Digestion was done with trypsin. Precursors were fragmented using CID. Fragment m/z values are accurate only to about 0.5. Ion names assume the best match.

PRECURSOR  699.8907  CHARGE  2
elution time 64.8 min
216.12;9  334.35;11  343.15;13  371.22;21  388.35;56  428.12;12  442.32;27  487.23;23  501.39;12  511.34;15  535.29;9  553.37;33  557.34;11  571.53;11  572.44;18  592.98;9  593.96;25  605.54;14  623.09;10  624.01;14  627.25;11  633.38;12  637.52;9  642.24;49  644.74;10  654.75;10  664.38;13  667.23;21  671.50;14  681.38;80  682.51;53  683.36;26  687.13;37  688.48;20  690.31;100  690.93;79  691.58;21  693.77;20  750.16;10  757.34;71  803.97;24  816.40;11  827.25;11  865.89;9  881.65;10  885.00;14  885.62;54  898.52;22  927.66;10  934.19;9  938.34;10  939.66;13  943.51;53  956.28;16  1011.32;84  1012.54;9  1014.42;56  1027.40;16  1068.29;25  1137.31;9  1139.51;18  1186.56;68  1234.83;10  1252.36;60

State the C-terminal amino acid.
Lysine, symbol K.

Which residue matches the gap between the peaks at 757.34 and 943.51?
Between the peaks lies a gap of 186.17, matching tryptophan (W), for which the residue mass is 186.08.

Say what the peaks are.
y4+ at 388.35, y5+ at 501.39, y6+ at 572.44, y8+ at 757.34, y9+ at 943.51, y10+ at 1014.42, y12+ at 1186.56, y12++ at 593.96, b6+ at 642.24, b8+ at 827.25, b9+ at 898.52, b10+ at 1011.32, b11+ at 1068.29, b12+ at 1139.51, b13+ at 1252.36, y4-NH3+ at 371.22, a5+ at 428.12, p-H2O++ at 690.93

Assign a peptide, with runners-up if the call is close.
VIGDAWGQAIGAIK
Estimated confidence: 99%